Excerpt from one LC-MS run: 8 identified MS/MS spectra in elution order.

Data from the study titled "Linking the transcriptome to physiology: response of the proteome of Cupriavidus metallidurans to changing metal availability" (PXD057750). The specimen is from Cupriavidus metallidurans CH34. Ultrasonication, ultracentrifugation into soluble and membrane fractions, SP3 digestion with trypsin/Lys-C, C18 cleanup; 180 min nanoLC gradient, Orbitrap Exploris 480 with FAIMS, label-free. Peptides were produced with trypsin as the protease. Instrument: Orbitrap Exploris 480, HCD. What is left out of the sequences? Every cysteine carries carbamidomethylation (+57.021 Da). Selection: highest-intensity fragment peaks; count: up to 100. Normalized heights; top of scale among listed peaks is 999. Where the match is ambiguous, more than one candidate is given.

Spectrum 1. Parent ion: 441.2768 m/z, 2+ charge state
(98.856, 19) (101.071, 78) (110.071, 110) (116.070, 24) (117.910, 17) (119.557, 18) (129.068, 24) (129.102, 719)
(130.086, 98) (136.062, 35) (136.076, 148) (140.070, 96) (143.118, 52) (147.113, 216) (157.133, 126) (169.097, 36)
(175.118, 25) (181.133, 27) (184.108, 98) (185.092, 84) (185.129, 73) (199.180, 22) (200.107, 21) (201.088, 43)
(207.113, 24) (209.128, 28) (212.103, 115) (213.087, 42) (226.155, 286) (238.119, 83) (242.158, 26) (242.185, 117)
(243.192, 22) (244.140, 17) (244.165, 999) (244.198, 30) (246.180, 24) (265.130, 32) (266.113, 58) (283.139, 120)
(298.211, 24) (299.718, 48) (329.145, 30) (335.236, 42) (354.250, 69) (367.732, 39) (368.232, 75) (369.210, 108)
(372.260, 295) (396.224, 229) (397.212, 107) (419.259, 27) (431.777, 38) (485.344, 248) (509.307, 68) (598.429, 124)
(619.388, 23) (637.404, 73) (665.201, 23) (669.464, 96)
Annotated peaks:
  147.113 y1 +K
  244.165 y2 +P
  372.260 y3 +K
  485.344 y4 +L
  598.429 y5 +L
  299.718 y5(2+)
  669.464 y6 +A
  335.236 y6(2+)
  213.087 b2 +(pyro)-QT
  397.212 b4 +AL
  129.102 y1-H2O
  130.086 y1-NH3
  226.155 y2-H2O
  354.250 y3-H2O
  266.113 b3-H2O
  185.092 a2
  369.210 a4
  157.133 int AL-CO
  185.129 int AL
  242.185 int LK
  298.211 int ALL
  101.071 imm. Q
Top candidate: (pyro)-QTALLKPK
Posterior probability: 99%
Explained intensity: 67%

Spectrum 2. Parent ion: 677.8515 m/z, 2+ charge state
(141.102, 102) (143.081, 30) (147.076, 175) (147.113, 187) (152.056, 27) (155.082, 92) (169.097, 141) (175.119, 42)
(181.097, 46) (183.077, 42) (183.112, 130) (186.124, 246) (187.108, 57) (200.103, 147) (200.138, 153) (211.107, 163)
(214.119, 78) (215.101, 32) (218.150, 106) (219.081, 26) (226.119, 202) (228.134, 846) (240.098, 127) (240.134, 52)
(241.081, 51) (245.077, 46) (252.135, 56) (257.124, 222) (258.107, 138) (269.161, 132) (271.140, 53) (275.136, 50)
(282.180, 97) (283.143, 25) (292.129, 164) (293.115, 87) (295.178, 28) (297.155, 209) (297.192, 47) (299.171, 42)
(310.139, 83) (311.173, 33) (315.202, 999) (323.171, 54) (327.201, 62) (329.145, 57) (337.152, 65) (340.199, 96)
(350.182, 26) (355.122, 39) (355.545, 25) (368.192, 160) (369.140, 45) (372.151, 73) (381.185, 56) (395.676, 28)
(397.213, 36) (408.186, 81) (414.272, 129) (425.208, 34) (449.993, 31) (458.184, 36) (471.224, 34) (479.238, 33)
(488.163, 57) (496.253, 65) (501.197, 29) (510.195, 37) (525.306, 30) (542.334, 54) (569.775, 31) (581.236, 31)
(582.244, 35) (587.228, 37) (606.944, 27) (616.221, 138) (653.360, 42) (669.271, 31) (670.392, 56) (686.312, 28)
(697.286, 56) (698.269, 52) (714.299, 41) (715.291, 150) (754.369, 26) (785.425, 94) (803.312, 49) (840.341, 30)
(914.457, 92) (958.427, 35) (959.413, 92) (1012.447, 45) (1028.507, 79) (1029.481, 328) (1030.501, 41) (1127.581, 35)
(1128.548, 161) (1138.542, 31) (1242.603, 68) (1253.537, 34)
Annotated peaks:
  147.113 y1 +K
  218.150 y2 +A
  315.202 y3 +P
  414.272 y4 +V
  542.334 y5 +Q
  670.392 y6 +Q
  1028.507 y9 +DEN
  1127.581 y10 +V
  228.134 b2 +IN
  327.201 b3 +V
  297.192 y3-H2O
  525.306 y5-NH3
  653.360 y6-NH3
  211.107 b2-NH3
  425.208 b4-NH3
  200.138 a2
  329.145 int NVD
  372.151 int ENQ
Top candidate: INVDENQQVPAK
Posterior probability: 99%
Explained intensity: 34%

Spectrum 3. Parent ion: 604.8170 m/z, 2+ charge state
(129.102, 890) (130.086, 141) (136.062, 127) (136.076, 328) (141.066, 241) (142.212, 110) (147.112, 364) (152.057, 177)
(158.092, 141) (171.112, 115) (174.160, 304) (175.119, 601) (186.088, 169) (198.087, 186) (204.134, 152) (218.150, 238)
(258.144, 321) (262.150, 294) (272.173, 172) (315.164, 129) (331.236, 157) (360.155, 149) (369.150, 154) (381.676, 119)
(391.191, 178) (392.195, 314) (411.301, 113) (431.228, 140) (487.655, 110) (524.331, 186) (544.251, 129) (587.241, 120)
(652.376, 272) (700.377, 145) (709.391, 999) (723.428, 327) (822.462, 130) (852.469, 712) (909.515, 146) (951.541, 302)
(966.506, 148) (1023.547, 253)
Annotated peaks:
  147.112 y1 +K
  218.150 y2 +A
  331.236 y3 +L
  652.376 y6 +TGY
  709.391 y7 +G
  822.462 y8 +I
  909.515 y9 +S
  1023.547 y11 +GG
  186.088 b3 +GGA
  129.102 y1-H2O
  130.086 y1-NH3
  369.150 b6-H2O
  158.092 a3
  258.144 int GSI
  136.076 imm. Y
Top candidate: GGAGGSIGTGYLAK
Posterior probability: 99%
Explained intensity: 45%

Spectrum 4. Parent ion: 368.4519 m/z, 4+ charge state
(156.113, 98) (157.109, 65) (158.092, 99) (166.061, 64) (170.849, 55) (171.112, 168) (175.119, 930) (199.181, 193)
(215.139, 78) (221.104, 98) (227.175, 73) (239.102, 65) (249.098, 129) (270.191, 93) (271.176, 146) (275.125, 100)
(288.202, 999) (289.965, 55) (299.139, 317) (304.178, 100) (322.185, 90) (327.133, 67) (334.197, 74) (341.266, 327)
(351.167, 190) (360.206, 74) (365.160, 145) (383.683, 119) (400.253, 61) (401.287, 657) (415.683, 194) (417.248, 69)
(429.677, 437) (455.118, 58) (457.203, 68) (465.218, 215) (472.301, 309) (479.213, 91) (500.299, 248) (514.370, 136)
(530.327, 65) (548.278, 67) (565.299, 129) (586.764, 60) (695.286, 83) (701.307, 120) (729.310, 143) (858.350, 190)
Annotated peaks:
  175.119 y1 +R
  288.202 y2 +I
  401.287 y3 +L
  514.370 y4 +L
  327.133 b2 +YY
  729.310 b5 +QHH
  365.160 b5(2+)
  858.350 b6 +E
  429.677 b6(2+)
  479.213 b7(2+) +V
  157.109 y1-H2O
  158.092 y1-NH3
  270.191 y2-H2O
  271.176 y2-NH3
  299.139 a2
  199.181 int LL-CO
  227.175 int LL
  275.125 int HH
Top candidate: YYQHHEVLLIR
Posterior probability: 99%
Explained intensity: 58%

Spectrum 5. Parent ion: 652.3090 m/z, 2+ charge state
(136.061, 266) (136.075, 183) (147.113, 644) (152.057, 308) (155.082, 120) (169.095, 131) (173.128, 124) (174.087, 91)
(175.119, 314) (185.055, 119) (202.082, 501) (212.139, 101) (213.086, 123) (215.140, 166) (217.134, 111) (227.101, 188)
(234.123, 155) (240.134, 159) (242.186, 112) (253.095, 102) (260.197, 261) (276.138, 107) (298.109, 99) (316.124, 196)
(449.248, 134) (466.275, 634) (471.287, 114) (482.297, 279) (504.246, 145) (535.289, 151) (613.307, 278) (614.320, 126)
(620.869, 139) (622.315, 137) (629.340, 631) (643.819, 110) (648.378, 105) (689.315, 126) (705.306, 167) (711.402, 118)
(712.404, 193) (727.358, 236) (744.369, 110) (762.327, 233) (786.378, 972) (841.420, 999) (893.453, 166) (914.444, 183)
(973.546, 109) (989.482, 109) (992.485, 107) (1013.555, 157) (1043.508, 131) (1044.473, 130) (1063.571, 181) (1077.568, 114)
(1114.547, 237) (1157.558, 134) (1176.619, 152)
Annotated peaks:
  175.119 y1 +R
  466.275 y4 +PPP
  629.340 y5 +Y
  744.369 y6 +D
  841.420 y7 +P
  202.082 b2 +NS
  316.124 b3 +N
  449.248 y4-NH3
  185.055 b2-NH3
  174.087 a2
  136.075 imm. Y
Top candidate: NSNFPDYPPPR
Posterior probability: 99%
Explained intensity: 31%
Further peaks fit a co-eluting peptide: M(ox)KLDPELAEKPYYSTR/3 at m/z 653.00, with b2 276.138, b4 504.246, y6 786.378, b9 1043.508, y9 1114.547

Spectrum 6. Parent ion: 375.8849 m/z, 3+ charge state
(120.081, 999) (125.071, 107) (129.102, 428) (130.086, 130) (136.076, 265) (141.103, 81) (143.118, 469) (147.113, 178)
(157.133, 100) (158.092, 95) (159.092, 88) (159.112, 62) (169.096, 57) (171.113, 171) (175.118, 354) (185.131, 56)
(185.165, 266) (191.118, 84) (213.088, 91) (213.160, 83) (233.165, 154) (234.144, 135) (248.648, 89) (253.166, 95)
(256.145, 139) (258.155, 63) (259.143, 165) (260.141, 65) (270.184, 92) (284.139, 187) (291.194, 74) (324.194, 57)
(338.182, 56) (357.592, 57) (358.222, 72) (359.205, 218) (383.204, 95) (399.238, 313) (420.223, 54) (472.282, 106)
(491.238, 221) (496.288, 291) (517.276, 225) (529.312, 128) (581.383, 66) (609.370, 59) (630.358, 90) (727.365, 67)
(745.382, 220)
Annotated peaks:
  147.113 y1 +K
  234.144 y2 +S
  420.223 y3 +W
  517.276 y4 +P
  259.143 y4(2+)
  630.358 y5 +L
  399.238 b3 +IRE
  496.288 b4 +P
  248.648 b4(2+)
  609.370 b5 +L
  129.102 y1-H2O
  130.086 y1-NH3
  253.166 b2-NH3
  191.118 b3-H2O(2+)
  383.204 int REP
  159.092 imm. W
Top candidate: IREPLPWSK
Posterior probability: 99%
Explained intensity: 32%

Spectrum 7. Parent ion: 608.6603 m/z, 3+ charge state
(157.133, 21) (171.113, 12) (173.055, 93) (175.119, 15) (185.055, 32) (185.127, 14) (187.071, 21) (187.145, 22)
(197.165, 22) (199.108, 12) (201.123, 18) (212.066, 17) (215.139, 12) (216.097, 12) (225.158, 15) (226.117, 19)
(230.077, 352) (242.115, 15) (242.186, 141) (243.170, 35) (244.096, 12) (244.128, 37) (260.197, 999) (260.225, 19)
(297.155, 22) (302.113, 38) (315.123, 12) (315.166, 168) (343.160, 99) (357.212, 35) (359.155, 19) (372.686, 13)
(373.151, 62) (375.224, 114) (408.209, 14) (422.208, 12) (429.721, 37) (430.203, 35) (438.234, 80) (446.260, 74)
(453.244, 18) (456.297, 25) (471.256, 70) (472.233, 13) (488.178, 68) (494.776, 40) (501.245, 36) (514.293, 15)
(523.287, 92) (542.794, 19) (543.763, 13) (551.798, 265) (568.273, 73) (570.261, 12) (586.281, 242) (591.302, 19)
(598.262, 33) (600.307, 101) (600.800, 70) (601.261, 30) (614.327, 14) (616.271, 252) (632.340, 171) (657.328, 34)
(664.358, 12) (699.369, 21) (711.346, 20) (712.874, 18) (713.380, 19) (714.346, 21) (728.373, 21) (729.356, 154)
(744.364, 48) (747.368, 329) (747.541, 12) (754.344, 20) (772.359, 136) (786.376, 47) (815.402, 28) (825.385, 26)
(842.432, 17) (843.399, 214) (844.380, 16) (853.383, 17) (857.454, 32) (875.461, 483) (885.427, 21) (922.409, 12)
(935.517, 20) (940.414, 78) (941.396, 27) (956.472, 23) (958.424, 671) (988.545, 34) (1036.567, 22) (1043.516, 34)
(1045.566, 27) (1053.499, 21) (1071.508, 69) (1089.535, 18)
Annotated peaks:
  175.119 y1 +R
  456.297 y4 +PIA
  935.517 y8
  1036.567 y9 +T
  664.358 y12(2+) +GSF
  712.874 y13(2+) +P
  215.139 b2 +LT
  187.145 a2
  713.380 y13(2+) iso1
Top candidate: LTNAPGSFTSYTKPIAR
Posterior probability: 90%
Explained intensity: 2%
Further peaks fit a co-eluting peptide: DGGIKDWADLK/2 at m/z 609.31, with b2 173.055, b3 230.077, y2 260.197, b4 343.160, y3 375.224, y4 446.260, b5 471.256, b6 586.281, y5 632.340, y6 747.368, b7 772.359, b8 843.399, y7 875.461, b9 958.424, y8 988.545, y9 1045.566, b10 1071.508

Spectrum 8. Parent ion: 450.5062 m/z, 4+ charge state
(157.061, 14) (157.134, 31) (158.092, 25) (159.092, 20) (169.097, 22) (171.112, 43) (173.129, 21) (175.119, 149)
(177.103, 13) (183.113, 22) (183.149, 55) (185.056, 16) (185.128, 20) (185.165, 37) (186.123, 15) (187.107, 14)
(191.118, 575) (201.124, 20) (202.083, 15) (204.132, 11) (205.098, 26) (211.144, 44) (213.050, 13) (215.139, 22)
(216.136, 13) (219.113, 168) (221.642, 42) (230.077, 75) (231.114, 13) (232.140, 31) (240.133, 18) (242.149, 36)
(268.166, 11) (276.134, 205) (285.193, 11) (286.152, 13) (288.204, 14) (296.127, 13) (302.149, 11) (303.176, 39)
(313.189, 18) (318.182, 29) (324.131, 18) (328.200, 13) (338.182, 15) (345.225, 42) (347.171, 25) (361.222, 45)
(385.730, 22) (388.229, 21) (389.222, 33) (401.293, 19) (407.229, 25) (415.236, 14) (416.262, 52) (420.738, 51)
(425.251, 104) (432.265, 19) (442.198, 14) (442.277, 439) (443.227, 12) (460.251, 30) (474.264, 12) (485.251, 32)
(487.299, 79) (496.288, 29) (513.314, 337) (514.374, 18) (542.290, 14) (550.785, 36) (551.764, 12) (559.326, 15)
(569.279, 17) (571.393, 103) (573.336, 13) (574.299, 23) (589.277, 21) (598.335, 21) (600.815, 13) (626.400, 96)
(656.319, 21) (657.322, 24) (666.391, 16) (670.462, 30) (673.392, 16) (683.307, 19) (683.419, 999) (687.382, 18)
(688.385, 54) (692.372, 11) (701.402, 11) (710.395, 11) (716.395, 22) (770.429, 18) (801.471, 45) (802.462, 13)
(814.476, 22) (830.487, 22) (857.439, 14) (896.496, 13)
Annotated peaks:
  175.119 y1 +R
  303.176 y2 +Q
  416.262 y3 +L
  487.299 y4 +A
  814.476 y7 +DVL
  443.227 b4
  542.290 b5 +V
  657.322 b6 +D
  857.439 b8 +LS
  550.785 b10(2+) +KD
  692.372 b13(2+) +VLA
  158.092 y1-NH3
  286.152 y2-NH3
  240.133 b2-H2O
Top candidate: KEQGVDLSKDVLALQR
Posterior probability: 90%
Explained intensity: 10%